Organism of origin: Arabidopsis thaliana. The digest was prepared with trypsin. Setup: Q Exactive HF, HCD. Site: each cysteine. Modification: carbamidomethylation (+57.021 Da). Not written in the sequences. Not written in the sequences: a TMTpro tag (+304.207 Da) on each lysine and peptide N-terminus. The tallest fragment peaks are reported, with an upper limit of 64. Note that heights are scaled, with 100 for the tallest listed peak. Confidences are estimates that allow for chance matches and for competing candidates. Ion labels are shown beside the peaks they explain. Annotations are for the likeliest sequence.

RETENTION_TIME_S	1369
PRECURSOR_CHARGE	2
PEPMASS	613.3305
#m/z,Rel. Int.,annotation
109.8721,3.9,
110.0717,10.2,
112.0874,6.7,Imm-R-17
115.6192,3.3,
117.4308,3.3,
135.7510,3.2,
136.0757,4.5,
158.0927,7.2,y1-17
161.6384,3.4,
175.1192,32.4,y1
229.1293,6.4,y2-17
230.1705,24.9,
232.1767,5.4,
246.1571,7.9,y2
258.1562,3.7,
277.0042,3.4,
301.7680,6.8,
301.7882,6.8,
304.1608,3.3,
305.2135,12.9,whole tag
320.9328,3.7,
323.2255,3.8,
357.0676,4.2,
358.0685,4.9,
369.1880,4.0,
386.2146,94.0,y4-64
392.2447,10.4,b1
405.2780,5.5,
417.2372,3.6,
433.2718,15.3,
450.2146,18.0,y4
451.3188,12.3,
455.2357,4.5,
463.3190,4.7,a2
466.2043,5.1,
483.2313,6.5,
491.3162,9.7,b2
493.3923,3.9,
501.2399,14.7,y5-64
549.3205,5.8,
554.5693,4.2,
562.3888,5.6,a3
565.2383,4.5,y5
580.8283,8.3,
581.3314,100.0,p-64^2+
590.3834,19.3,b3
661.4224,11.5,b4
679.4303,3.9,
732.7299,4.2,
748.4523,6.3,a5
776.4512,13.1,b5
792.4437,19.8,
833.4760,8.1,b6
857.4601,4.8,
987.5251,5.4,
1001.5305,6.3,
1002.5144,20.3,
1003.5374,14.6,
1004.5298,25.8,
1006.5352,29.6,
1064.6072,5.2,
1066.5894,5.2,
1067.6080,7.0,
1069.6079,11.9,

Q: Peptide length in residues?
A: Peptide length = 9 residues.

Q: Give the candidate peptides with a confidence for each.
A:
* SVVAN[+0.9840]GM[+15.9949]AR: 99%

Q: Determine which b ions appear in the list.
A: b1, b2, b3, b4, b5 and b6.

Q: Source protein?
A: S-adenosylmethionine synthase 1 (SAM1, P23686), residues 292 to 300 (shared; other genes: 4).

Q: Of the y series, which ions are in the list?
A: y1, y2, y4 and y5.

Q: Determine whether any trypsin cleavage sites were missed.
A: Zero.